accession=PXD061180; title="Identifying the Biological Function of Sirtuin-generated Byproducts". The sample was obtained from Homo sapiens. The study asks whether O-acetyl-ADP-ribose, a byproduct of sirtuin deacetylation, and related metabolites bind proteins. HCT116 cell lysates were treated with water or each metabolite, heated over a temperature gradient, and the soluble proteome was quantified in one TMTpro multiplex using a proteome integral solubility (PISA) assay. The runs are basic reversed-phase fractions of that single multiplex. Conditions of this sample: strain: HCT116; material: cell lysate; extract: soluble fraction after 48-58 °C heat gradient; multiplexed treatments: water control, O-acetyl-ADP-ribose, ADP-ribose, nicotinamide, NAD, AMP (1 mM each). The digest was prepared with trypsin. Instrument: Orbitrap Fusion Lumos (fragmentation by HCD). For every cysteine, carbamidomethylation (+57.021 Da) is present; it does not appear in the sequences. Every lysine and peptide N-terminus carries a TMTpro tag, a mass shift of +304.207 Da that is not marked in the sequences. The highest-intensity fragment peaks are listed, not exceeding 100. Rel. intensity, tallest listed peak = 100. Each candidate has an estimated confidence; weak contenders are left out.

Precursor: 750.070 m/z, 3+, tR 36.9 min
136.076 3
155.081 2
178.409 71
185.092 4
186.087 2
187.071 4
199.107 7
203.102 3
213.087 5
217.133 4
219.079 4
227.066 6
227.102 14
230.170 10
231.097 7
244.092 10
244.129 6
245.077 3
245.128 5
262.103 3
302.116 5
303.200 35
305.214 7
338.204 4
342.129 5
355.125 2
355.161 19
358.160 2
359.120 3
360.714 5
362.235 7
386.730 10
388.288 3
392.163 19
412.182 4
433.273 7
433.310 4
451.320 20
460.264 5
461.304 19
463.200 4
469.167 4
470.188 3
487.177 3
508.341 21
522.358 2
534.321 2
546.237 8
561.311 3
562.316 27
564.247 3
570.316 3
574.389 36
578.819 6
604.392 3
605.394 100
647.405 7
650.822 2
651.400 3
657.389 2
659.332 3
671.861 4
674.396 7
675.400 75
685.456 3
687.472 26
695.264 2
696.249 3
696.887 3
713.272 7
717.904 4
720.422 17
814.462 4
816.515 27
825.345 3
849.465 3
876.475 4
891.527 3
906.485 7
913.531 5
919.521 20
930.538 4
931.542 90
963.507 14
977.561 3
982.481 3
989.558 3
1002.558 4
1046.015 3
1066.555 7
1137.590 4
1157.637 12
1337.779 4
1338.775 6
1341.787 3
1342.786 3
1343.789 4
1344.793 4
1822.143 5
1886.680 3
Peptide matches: {"GVLLEDPEQGGEDPGK": "almost certain"}
Formula: C85[13C]14H160N20[15N]4O34
Calculated mass: 2247.1880 Da
Matched intensity: 55%
Backbone bonds with an ion: 14 of 15
Protein's organism: Homo sapiens
Stretches of unproven order: P7-E8
Peak assignments: PG internal at 155.081 | DP-CO internal at 185.092 | QG internal at 186.087 | GE internal at 187.071 | PE-CO internal at 199.107 | DP internal at 213.087 | ED-H2O internal at 227.066 | PE internal at 227.102 | GGE internal at 244.092 | ED internal at 245.077 | y3++ at 303.200 | intact tag at 305.214 | EDP internal at 342.129 | PEQ internal at 355.161 | LED internal at 358.160 | GGED internal at 359.120 | y4++ at 360.714 | b1 at 362.235 | PEQG internal at 412.182 | a2 at 433.310 | y1 at 451.320 | b2 at 461.304 | DPEQ internal at 470.188 | y2 at 508.341 | b3 at 574.389 | y3 at 605.394 | y10-NH3++ at 650.822 | y10++ at 659.332 | b4 at 687.472 | y4 at 720.422 | b5 at 816.515 | y5 at 849.465 | y6 at 906.485 | b6-H2O at 913.531 | b6 at 931.542 | y7 at 963.507 | b8 at 1157.637